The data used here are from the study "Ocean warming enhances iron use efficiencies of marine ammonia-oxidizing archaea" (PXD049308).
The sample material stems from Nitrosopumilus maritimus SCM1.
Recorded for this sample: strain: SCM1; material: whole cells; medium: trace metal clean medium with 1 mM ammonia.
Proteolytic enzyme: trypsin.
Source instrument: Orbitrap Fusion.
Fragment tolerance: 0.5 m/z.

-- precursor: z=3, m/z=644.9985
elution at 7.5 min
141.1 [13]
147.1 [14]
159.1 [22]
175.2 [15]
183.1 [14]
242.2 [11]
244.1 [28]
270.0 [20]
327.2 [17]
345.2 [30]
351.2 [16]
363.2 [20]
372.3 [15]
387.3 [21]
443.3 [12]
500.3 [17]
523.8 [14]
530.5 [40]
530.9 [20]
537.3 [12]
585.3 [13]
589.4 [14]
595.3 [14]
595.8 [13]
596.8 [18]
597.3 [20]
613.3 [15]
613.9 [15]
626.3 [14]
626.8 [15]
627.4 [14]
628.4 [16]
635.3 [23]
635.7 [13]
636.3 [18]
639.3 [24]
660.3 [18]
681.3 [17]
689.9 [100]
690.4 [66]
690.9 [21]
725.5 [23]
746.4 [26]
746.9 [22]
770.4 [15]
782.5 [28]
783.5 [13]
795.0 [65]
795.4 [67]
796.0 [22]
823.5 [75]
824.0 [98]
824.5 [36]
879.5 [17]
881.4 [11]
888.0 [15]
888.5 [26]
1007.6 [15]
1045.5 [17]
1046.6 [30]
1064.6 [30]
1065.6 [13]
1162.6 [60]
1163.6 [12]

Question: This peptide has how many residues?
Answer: 21 amino acid residues.

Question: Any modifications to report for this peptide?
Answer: No, none to report.

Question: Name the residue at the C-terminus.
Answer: Lysine (K).

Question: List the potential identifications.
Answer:
1) GTEGPIGEKGPQGPQGPAGAK	99%

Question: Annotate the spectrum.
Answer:
y1	147.1
y5	443.3
y6	500.3
y7	628.4
y8	725.5
y9	782.5
y11	1007.6
y12	1064.6
y13(2+)	596.8
y15(2+)	689.9
y17(3+)	530.5
y18(2+)	823.5
y19(2+)	888.0
y20(3+)	626.3
b2	159.1
b4	345.2
b2-H2O	141.1
b4-H2O	327.2
b6-H2O	537.3
b13-H2O(2+)	595.8
parent-H2O(3+)	639.3
y9+i	783.5
y12+i	1065.6

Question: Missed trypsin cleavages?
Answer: Yes; the enzyme missed 1, after K9.

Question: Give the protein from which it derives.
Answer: Collagen triple helix repeat (Nmar_0682, A9A489), residues 374 to 394.

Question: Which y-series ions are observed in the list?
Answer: y1, y5, y6, y7, y8, y9, y11, y12, y13, y15, y17, y18, y19 and y20.